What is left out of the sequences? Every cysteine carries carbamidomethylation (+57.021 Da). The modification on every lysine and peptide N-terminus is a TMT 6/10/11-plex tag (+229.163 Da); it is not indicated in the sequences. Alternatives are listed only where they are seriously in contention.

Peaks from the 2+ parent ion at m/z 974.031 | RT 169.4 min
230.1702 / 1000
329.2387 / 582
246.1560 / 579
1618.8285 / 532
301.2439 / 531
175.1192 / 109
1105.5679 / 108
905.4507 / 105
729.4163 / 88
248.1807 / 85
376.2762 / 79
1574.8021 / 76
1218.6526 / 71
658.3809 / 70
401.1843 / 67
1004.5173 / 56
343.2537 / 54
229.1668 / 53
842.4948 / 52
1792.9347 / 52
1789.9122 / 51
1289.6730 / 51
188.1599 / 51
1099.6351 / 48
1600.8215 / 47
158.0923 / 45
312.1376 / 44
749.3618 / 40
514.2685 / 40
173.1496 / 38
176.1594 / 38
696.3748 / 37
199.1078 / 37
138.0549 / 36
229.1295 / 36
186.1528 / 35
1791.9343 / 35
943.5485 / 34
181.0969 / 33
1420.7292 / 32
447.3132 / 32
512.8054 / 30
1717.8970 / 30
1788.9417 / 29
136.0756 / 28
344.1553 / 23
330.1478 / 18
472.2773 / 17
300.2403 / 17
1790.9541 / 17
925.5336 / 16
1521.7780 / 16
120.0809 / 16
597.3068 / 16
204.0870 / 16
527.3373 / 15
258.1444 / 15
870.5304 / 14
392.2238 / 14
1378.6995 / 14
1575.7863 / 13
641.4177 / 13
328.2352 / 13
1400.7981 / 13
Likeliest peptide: VPTMALTVGVGTVMDAR
Confidence: secure, 99%
Mods: only the fixed ones | Intensity explained: 80%
Annotation: 230.1702 [whole tag]; 329.2387 [b1+]; 246.1560 [y2+]; 1618.8285 [y16+]; 301.2439 [a1+]; 175.1192 [y1+]; 1105.5679 [y11+]; 905.4507 [y9+]; 729.4163 [b5+]; 1218.6526 [y12+]; 658.3809 [b4+]; 401.1843 [PTMA internal]; 1004.5173 [y10+]; 842.4948 [b6+]; 1099.6351 [b9+]; 1600.8215 [y16-H2O+]; 158.0923 [y1-NH3+]; 312.1376 [PTM-H2O internal]; 749.3618 [y7+]; 514.2685 [PTMAL internal]; 199.1078 [PT internal]; 229.1295 [y2-NH3+]; 943.5485 [b7+]; 181.0969 [PT-H2O internal]; 1420.7292 [y14+]; 344.1553 [y3-NH3+]; 330.1478 [PTM internal]; 925.5336 [b7-H2O+]; 1521.7780 [y15+]; 527.3373 [b3+]; 258.1444 [TVG internal]

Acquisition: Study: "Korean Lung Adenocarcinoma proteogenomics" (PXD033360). The sample derives from Homo sapiens. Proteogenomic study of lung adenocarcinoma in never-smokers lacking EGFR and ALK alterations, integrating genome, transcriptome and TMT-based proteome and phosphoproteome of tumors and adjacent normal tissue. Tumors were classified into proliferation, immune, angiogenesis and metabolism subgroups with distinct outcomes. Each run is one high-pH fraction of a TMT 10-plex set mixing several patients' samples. Sample details: material: lung tissue; clinical group: never-smoker lung adenocarcinoma without EGFR or ALK alteration; extract: tryptic peptides, high-pH reversed-phase fraction, global proteome; fraction: 22. The protease used was trypsin. The fragmentation method was HCD, and the measurements were made on Q Exactive.